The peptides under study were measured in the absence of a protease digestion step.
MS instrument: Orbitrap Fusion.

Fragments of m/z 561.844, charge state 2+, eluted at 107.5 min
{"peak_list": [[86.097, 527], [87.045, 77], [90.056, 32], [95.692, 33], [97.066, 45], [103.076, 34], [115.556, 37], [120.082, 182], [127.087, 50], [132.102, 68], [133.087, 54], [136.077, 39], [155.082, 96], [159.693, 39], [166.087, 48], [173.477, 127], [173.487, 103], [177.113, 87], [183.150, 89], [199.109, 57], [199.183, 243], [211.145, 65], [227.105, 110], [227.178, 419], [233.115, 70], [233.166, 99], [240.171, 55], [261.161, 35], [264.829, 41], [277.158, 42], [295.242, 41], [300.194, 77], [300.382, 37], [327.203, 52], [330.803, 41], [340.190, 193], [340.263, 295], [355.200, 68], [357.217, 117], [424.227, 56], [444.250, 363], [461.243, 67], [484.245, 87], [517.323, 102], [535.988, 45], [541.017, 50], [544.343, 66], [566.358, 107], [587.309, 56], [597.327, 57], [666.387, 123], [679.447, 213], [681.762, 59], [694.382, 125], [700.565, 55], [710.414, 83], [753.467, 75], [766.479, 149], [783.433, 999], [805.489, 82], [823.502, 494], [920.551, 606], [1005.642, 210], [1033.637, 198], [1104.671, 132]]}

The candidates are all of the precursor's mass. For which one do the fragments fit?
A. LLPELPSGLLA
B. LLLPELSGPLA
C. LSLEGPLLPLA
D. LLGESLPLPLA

B.

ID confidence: 99%
Peak annotations: y8 at 783.433, b9 at 920.551, imm(L/I) at 86.097, b8 at 823.502, b2 at 227.178, y5 at 444.250, b3 at 340.263, a2 at 199.183, b6 at 679.447, a10 at 1005.642, b10 at 1033.637, int LPE at 340.190, b7 at 766.479, y4 at 357.217, int PE at 227.105, b5 at 566.358, int GP at 155.082, int LP-CO at 183.150, int PELSG at 484.245, b8-H2O at 805.489, y3 at 300.194, int LSGP at 355.200, int LP at 211.145, int PE-CO at 199.109, int GP-CO at 127.087, y1 at 90.056